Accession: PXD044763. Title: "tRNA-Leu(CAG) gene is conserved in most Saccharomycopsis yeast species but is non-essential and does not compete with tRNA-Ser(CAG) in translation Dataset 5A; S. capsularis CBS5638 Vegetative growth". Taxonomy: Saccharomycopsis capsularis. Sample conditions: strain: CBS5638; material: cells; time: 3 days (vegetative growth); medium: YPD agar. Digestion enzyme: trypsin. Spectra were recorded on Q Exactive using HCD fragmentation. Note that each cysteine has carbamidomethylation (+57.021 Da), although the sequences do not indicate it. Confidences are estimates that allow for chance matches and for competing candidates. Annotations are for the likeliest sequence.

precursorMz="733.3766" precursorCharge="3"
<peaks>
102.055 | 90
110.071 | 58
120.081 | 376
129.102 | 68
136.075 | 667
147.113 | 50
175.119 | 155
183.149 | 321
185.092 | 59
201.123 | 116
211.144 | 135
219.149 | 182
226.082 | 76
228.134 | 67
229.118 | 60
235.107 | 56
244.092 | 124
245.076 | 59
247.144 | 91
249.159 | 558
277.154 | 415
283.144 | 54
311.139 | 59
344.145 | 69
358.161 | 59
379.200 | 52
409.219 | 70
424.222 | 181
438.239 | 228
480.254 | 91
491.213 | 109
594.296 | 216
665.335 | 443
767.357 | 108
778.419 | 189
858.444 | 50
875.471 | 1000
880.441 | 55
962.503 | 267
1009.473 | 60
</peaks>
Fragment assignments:
  875.471 y8
  136.075 immonium Y
  249.159 a2
  665.335 y6
  277.154 b2
  120.081 immonium F
  183.149 internal PL-CO
  962.503 y9
  438.239 y8++
  594.296 y5
  778.419 y7
  219.149 internal FV-CO
  424.222 b3
  175.119 y1
  211.144 internal PL
  244.092 internal EN
  201.123 internal LS
  491.213 internal FVQ(deam)D
  767.357 b6
  247.144 internal FV
  480.254 y4
  102.055 immonium E
  226.082 internal EN-H2O
  409.219 y3
  344.145 internal VQ(deam)D
  228.134 internal NL
  229.118 internal VQ(deam)
  245.076 internal Q(deam)D
  311.139 internal YF
  358.161 internal Q(deam)DI
  185.092 internal SP
  235.107 internal AY
  880.441 b7
  283.144 internal YF-CO
  858.444 y8-NH3
ID: IYFVQ(deam)DIENLSPLANAYAR
Assignment confidence: 0.95
Chemical formula: C101H152N24O31; Theoretical neutral mass: 2197.1055 Da; Matched intensity: 96%; Cleavages seen: 12 of 18; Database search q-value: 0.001; From protein: Bifunctional phosphoribosylaminoimidazolecarboxamide formyltransferase/IMP cyclohydrolase (DASC09_018750, A0AAV5QJJ6); Protein positions: 283-301; Residues whose order the peaks leave open: I1-Y2, V4-D6, E8-L10, Y17-A18